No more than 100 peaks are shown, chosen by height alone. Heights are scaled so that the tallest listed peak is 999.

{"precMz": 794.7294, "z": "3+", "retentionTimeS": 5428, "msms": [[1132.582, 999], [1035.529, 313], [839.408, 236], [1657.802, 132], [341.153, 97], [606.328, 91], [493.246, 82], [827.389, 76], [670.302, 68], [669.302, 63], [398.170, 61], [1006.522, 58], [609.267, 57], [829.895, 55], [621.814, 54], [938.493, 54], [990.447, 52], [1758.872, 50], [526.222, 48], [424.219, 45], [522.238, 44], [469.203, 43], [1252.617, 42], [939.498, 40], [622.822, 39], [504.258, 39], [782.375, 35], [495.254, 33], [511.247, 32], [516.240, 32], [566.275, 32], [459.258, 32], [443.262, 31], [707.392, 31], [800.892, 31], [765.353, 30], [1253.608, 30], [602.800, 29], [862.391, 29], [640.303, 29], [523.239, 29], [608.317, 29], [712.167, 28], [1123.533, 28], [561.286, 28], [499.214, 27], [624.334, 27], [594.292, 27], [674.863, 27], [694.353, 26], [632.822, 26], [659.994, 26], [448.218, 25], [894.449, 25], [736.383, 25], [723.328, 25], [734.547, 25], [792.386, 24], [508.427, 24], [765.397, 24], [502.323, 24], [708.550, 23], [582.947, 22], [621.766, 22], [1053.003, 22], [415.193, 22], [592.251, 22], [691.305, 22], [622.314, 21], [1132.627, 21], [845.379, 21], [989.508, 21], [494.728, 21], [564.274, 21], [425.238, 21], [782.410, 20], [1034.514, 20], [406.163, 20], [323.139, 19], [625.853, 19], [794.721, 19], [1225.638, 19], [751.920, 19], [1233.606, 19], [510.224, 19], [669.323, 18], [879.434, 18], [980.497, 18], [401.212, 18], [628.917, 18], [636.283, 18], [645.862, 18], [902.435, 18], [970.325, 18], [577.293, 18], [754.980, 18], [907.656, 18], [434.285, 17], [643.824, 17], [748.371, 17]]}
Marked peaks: y4 = 522.238; y5 +F = 669.302; y6 +L = 782.375; y7 +G = 839.408; y8 +V = 938.493; y9 +P = 1035.529; y10 +P = 1132.582; y15++ = 800.892; y16 +G = 1657.802; y17 +T = 1758.872; b3 +IFY = 424.219; b4 +S = 511.247; b5 +I = 624.334; b7 +TG = 782.410; y6-NH3 = 765.353; y11-H2O++ = 621.814; y15-NH3++ = 792.386; b4-H2O = 493.246; b5-H2O = 606.328; b10-H2O = 989.508; internal FYS = 398.170; internal PGADQ = 469.203; y4 isotope = 523.239; y11-H2O++ isotope = 622.314; y8 isotope = 939.498
Suggested sequence: IFYSITGPGADQPPVGLFTMDR - very strong, 99%
Mods: none | Calculated mass: 2381.1726 Da | Error: -2.6 ppm | Share of listed intensity explained: 55% | Bonds covered: 12 of 21 | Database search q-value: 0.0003 | Residues the ladder does not order: I1-Y3, P8-Q12, T19-R22

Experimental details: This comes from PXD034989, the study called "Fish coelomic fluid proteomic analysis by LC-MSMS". The sample was digested using trypsin. The instrument was timsTOF Pro.